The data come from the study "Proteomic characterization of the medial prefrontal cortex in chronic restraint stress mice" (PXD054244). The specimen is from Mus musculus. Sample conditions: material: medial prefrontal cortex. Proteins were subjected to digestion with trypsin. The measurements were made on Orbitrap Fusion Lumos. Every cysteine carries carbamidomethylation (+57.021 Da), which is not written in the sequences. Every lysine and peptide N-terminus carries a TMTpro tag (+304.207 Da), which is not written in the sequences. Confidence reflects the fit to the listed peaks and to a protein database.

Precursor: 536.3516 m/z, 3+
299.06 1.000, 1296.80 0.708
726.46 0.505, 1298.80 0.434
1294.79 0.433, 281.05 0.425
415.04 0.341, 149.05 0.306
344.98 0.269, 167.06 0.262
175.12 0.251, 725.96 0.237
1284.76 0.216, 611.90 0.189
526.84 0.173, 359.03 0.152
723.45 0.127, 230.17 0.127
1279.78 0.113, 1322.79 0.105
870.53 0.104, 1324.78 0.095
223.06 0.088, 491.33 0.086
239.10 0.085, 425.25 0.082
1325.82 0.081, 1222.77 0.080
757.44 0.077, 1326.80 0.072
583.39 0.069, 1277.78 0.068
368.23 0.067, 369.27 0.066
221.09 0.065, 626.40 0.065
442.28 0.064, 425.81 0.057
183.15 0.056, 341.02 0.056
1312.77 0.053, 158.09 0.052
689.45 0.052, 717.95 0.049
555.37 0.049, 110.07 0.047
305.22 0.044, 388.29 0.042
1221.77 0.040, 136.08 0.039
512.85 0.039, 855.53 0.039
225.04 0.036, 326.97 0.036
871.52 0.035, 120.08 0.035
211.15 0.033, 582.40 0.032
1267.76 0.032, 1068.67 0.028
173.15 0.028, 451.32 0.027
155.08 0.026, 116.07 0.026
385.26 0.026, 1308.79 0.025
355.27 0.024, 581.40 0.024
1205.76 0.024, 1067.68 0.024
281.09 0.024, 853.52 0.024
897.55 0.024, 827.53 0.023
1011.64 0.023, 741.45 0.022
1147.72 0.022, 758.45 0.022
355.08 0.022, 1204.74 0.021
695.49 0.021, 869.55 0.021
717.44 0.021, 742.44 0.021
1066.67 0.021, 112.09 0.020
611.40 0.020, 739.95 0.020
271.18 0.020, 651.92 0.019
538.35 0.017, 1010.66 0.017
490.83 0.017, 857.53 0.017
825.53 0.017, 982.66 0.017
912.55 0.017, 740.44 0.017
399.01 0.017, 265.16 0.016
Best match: KLMALGPIR
Chance of being right: 0.99
PTMs: only the fixed ones
Theoretical neutral mass: 1606.0249 Da
Precursor error: +5.0 ppm
Explained intensity: 18%
Backbone bonds with an ion: 7 of 8
Neutral mass: 1606.033 Da
Residues the ladder does not order: P7-I8
Fragment annotation:
y_1 175.12
y_3 385.26
y_4 442.28
y_5 555.37
y_6 626.40
y_7 757.44
y_8 870.53
b_1++ 369.27
b_2++ 425.81
b_3++ 491.33
b_4++ 526.84
b_5++ 583.39
b_6 1222.77
b_6++ 611.90
y_1-NH3 158.09
y_2-NH3 271.18
y_3-NH3 368.23
y_4-NH3 425.25
b_6-NH3 1205.76
b_7-NH3++ 651.92
imm R-NH3 112.09
cleaved tag 305.22